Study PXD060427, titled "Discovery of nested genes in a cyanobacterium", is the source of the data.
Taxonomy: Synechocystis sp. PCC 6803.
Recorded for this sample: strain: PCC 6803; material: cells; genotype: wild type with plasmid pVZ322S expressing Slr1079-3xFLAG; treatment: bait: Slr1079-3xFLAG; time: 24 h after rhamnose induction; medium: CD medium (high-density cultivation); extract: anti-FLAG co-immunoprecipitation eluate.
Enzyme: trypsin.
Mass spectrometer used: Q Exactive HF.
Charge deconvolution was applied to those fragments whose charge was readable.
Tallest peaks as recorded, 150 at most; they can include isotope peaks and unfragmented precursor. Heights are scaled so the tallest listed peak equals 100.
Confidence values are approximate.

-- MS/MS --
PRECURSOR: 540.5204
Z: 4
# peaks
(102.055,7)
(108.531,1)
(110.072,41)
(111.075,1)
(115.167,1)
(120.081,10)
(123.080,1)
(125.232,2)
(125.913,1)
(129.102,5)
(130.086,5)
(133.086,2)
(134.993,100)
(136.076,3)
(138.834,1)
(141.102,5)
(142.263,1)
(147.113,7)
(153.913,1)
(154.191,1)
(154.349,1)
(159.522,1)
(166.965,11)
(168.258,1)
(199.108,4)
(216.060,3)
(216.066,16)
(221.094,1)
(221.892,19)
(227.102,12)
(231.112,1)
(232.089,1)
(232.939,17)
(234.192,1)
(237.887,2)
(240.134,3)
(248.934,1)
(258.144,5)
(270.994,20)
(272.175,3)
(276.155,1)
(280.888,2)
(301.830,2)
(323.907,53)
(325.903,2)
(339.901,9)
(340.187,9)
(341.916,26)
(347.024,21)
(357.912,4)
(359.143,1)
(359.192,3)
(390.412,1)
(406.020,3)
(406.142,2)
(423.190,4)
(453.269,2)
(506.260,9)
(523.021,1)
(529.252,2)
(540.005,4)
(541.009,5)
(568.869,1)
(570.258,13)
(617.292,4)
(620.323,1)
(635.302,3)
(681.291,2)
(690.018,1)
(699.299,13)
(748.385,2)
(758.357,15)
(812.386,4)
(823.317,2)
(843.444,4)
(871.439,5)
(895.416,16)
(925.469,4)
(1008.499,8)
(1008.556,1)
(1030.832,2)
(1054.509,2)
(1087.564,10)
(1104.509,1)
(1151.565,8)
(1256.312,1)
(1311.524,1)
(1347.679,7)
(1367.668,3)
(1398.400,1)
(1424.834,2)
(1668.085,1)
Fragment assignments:
y1 +K 147.11
y2 +E 276.16
y3 +M(+15.99) 423.19
y4 +F 570.26
y5 +E 699.30
y6 +L 812.39
y7 +L 925.47
y8 +E 1054.51
y9 +P 1151.57
b8 871.44
b9 +H 1008.50
b12 +PEL 1347.68
y1-H2O 129.10
y1-NH3 130.09
y2-H2O 258.14
y3-CH4SO 359.19
y4-CH4SO 506.26
y5-CH4SO 635.30
y5-H2O 681.29
y6-CH4SO 748.39
y9-CH4SO 1087.56
a2 272.18
a8 843.44
int. PEL 340.19
int. PELL 453.27
int. WRGE 529.25
Imm-E 102.06
Imm-H 110.07
Imm-F 120.08
Imm-H isotope 111.08
ID: IWRGEASAHPELLEFM(+15.99)EK
Chance of being right: 0.99
Modified residues: oxidation on M16
Formula: C97H147N25O29S
Intensity explained: 32%
Bonds covered: 10 of 17
Protein: Sll1734 protein (sll1734, P73393)
Protein positions: 98-115
Observed mass: 2158.052 Da